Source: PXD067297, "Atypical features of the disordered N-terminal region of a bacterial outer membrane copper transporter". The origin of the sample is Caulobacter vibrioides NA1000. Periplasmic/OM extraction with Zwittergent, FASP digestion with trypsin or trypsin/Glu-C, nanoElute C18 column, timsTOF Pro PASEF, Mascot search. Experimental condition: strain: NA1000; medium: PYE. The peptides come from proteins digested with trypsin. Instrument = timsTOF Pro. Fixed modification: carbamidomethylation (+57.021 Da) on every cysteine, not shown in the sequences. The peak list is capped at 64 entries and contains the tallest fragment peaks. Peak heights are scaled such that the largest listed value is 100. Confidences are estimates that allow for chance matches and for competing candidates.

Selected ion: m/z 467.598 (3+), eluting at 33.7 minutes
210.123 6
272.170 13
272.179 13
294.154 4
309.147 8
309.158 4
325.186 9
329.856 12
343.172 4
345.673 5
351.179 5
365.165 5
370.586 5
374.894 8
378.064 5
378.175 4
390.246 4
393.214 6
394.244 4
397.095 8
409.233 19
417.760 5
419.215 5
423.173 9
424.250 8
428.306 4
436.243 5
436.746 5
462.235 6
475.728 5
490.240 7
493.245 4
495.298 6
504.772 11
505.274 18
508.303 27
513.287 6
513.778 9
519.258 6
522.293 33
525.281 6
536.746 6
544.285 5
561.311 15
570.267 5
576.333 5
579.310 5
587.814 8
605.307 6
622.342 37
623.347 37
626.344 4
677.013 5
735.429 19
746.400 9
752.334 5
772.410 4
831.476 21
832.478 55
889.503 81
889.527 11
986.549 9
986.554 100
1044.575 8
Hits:
1. LLMGPGPINVHPR | high
Mods: none
Calculated monoisotopic mass: 1399.7758 Da
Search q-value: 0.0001
Protein: Serine-pyruvate aminotransferase (CCNA_02687, A0A0H3CB84)
Protein positions: 33-45
Organism: Caulobacter vibrioides
Precursor neutral mass: 1399.772 Da
Matched peaks: y2 at 272.170, internal-GPGP at 309.158, internal-PIN at 325.186, internal-NVH at 351.179, y3 at 409.233, y8-NH3^2 at 436.746, y4 at 508.303, y10-NH3^2 at 513.778, y10^2 at 522.293, y11^2 at 587.814, y5-NH3 at 605.307, y5 at 622.342, y6 at 735.429, y7 at 832.478, y8 at 889.503, y9 at 986.554